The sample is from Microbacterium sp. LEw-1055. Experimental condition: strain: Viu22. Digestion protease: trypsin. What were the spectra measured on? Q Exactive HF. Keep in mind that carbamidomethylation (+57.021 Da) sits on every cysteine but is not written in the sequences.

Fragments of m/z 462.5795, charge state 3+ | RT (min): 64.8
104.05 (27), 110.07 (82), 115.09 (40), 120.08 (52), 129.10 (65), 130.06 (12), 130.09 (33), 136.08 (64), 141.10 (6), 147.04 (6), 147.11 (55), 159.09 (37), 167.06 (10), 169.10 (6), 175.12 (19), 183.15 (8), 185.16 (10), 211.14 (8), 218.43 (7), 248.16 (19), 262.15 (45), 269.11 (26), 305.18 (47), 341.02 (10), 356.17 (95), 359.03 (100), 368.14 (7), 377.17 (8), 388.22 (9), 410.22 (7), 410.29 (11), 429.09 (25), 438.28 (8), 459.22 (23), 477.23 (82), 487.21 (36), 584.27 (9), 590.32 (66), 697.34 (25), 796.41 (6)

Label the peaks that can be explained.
[(104.05, "imm(M)"), (110.07, "imm(H)"), (120.08, "imm(F)"), (129.10, "y1-H2O"), (130.09, "y1-NH3"), (147.11, "y1"), (183.15, "int. PL-CO"), (211.14, "int. PL"), (248.16, "y2"), (269.11, "int. HM"), (305.18, "y3"), (356.17, "b3"), (459.22, "y5-H2O"), (477.23, "y5"), (487.21, "b4"), (584.27, "b5"), (590.32, "y6"), (697.34, "b6"), (796.41, "b7")]

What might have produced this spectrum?
FAHMPLVLGDGTK (almost certain)

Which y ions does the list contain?
y1, y2, y3, y5 and y6.

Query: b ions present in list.
b3, b4, b5, b6 and b7.

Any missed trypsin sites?
None.

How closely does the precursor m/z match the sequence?
Theory gives m/z 462.5797; the error is then -0.5 ppm.